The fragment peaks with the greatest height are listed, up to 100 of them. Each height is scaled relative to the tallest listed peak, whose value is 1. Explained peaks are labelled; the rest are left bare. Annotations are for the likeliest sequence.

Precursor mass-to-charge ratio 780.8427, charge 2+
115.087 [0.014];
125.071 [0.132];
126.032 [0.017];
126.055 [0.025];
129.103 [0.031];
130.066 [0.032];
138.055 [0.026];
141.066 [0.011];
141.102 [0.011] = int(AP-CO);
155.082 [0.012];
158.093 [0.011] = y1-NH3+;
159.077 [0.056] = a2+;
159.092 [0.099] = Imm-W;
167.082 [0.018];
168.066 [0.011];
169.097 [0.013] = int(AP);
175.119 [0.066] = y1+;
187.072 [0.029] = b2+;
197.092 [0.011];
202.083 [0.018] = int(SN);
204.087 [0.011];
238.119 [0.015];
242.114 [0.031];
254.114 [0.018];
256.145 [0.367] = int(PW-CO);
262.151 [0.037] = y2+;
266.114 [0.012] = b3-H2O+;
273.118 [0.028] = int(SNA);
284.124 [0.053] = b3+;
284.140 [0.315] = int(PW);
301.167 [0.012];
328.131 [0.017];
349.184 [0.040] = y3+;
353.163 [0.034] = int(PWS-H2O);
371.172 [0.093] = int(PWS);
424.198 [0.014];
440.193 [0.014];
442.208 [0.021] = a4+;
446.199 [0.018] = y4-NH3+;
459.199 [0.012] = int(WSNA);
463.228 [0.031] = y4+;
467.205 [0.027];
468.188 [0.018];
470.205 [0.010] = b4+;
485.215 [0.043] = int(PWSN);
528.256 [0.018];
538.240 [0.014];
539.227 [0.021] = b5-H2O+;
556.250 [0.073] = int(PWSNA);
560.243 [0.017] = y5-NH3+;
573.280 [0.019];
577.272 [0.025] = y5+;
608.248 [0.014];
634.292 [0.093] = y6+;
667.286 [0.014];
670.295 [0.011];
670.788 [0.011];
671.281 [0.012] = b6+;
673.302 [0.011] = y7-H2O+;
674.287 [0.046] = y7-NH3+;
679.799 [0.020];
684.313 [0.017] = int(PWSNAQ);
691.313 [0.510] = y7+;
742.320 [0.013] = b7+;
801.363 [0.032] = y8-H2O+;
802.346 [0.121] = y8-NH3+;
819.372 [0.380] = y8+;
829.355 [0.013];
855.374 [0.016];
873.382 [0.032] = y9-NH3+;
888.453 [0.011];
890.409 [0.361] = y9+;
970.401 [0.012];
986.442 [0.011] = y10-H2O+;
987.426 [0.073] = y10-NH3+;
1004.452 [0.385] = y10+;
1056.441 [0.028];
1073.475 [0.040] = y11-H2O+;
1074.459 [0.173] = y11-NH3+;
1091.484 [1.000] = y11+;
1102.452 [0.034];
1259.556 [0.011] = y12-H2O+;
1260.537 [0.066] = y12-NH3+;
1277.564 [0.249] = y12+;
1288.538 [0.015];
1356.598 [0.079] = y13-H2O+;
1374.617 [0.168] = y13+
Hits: {"DAPWSNAQGGNNSSR": 0.99}
Modifications: none | Monoisotopic mass: 1559.6713 Da | Explained intensity: 88% | Cleavages seen: 13 of 14 | Protein: K Homology domain-containing protein (A0A913Y9S7) | Position in protein: 1234-1248 | Residues whose order the peaks leave open: D1-A2

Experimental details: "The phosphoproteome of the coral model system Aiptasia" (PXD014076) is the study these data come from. Source species: Exaiptasia diaphana. Sample details: material: whole anemones; extract: TiO2 phosphopeptide enrichment after high pH fractionation. The protease here was trypsin. Multiply charged fragments may be listed at their singly charged m/z, since the data were charge-deconvoluted.